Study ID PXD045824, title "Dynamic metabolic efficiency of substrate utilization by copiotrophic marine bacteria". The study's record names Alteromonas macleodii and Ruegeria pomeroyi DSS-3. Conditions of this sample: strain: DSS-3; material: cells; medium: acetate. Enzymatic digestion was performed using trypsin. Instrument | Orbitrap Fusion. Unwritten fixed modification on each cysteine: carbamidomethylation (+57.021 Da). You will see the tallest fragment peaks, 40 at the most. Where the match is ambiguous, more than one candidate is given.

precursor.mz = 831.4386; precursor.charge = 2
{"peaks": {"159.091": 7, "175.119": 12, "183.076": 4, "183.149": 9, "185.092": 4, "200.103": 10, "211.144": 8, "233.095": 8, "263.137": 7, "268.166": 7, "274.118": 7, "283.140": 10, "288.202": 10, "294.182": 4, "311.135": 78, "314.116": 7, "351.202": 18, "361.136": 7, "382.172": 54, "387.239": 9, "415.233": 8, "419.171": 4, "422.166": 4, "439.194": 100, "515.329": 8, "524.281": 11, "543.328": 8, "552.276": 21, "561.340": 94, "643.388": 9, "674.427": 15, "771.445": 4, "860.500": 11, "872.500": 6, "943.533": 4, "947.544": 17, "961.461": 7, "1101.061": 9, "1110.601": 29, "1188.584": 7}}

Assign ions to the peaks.
294.182 is y2; 351.202 is y3; 561.340 is y5; 674.427 is y6; 860.500 is y7; 947.544 is y8; 1110.601 is y9; 183.076 is b2; 311.135 is b3; 382.172 is b4; 439.194 is b5; 552.276 is b6; 422.166 is b5-NH3; 283.140 is a3; 524.281 is a6; 183.149 is int LP-CO; 200.103 is int AQ; 211.144 is int LP; 268.166 is int PLG; 274.118 is int SW; 415.233 is int PLGF; 159.091 is Imm-W

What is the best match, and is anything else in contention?
  [Gln->pyro-Glu]-QAQAGIYSWLPLGFK [very high]

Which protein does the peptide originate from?
Proline--tRNA ligase (proS, Q5LUD3, Ruegeria pomeroyi), residues 34 to 48.

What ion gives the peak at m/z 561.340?
m/z 561.340 is assigned as y5, that is, the last 5 residues (PLGFK), charge 1+.